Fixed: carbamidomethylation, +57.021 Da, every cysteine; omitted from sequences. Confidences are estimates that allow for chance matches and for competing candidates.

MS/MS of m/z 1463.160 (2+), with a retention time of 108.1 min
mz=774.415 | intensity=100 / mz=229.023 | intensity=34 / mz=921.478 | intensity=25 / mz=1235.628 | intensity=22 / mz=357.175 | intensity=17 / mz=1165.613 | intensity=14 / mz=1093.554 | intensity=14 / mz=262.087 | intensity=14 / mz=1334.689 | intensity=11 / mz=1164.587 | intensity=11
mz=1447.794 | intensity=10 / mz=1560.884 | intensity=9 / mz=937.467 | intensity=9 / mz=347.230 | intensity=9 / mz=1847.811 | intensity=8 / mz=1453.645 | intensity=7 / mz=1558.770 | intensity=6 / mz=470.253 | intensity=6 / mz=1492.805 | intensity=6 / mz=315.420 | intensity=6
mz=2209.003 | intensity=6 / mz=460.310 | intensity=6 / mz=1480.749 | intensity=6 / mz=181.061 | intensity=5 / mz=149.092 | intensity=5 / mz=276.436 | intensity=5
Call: VEQLCSGAAYCQFMDMLFPGCISLK
How sure: 90%
Modified residues: only the fixed ones; Monoisotopic mass: 2924.3039 Da; Backbone bonds with an ion: 9 of 24; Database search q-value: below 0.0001; Protein: Microtubule-associated protein RP/EB family member 2 (MAPRE2, Q15555); Residues: 78-102; Species: Homo sapiens; Order not fixed by the main ion series: V1-Q3, C5-S6, G7-Q12, F13-D15, M16-L17, P19-C21, S23-K25
Peak assignments:
mz=774.415 | intensity=100 | annotation=y7 / mz=229.023 | intensity=34 | annotation=n/a / mz=921.478 | intensity=25 | annotation=y8 / mz=1235.628 | intensity=22 | annotation=n/a / mz=357.175 | intensity=17 | annotation=b3 / mz=1165.613 | intensity=14 | annotation=y10 / mz=1093.554 | intensity=14 | annotation=n/a / mz=262.087 | intensity=14 | annotation=n/a / mz=1334.689 | intensity=11 | annotation=n/a / mz=1164.587 | intensity=11 | annotation=n/a
mz=1447.794 | intensity=10 | annotation=n/a / mz=1560.884 | intensity=9 | annotation=n/a / mz=937.467 | intensity=9 | annotation=n/a / mz=347.230 | intensity=9 | annotation=y3 / mz=1847.811 | intensity=8 | annotation=n/a / mz=1453.645 | intensity=7 | annotation=n/a / mz=1558.770 | intensity=6 | annotation=y13 / mz=470.253 | intensity=6 | annotation=b4 / mz=1492.805 | intensity=6 | annotation=n/a / mz=315.420 | intensity=6 | annotation=n/a
mz=2209.003 | intensity=6 | annotation=y19 / mz=460.310 | intensity=6 | annotation=y4 / mz=1480.749 | intensity=6 | annotation=n/a / mz=181.061 | intensity=5 | annotation=n/a / mz=149.092 | intensity=5 | annotation=n/a / mz=276.436 | intensity=5 | annotation=n/a

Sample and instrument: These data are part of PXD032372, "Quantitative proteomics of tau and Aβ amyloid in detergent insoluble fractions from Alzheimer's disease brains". Material from Homo sapiens was analysed. Conditions of this sample: material: frontal cortex; clinical group: Alzheimer's disease. enzyme=trypsin. Instrument: Orbitrap Eclipse; fragmentation: HCD.